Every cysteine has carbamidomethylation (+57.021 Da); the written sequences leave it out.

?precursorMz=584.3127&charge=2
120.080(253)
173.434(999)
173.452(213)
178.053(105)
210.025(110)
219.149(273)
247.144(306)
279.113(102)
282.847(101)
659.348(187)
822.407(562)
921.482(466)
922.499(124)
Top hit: VFVYNEGLAR (prob. 0.90)
Mods: none; Formula: C54H82N14O15; Monoisotopic mass: 1166.6084 Da; Intensity explained: 54%; Backbone bonds with an ion: 3 of 9; Protein: Tubulin polyglutamylase TTLL6 (Ttll6, A4Q9E8); Location: 232-241; Measured neutral mass: 1166.611 Da
Ions assigned:
120.080(253) F immonium
173.434(999) none
173.452(213) none
178.053(105) none
210.025(110) none
219.149(273) a(2)+
247.144(306) b(2)+
279.113(102) none
282.847(101) none
659.348(187) y(6)+
822.407(562) y(7)+
921.482(466) y(8)+
922.499(124) none

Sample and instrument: Species sampled: Mus musculus. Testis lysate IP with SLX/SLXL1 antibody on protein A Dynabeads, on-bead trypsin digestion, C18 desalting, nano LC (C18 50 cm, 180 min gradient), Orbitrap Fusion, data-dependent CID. Experimental condition: material: testis lysate; treatment: SLX/SLXL1 antibody immunoprecipitation. Digestion was done with trypsin. Fragmentation by HCD.